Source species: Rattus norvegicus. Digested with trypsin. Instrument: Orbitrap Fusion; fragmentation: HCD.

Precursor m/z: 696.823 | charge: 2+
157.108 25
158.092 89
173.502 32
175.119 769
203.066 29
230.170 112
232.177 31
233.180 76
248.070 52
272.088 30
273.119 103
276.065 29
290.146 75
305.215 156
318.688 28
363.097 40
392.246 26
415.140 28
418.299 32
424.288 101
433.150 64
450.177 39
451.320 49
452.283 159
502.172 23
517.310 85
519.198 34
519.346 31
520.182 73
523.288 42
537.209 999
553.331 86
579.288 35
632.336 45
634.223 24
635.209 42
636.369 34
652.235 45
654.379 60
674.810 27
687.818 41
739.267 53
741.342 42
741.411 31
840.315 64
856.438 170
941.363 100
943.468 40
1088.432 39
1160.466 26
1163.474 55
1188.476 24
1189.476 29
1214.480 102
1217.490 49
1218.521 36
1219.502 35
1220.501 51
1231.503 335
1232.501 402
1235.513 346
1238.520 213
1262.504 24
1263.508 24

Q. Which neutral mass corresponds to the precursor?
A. Take the m/z, subtract 1.00728, multiply what remains by 2, and you get 1391.631 Da.

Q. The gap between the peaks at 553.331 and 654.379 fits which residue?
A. Subtraction gives 101.048, which matches the residue mass of threonine (T) (101.048).

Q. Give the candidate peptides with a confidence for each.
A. (tmtpro)-FTTSDSC(cam)DR - 99%

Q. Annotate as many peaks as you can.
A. y1-H2O 157.11 | y1-NH3 158.09 | y1 175.12 | internal-SD 203.07 | internal-SC(cam) 248.07 | y2-NH3 273.12 | internal-C(cam)D 276.07 | y2 290.15 | whole tag 305.22 | internal-DSC(cam) 363.10 | a1 424.29 | y3-NH3 433.15 | y3 450.18 | b1 452.28 | y4-H2O 519.20 | y4-NH3 520.18 | y4 537.21 | b2 553.33 | y5-H2O 634.22 | y5-NH3 635.21 | b3-H2O 636.37 | y5 652.24 | b3 654.38 | precursor-H2O++ 687.82 | y6 739.27 | b4 741.41 | y7 840.32 | b5 856.44 | y8 941.36 | b6 943.47 | b8 1218.52

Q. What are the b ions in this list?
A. b1, b2, b3, b4, b5, b6 and b8.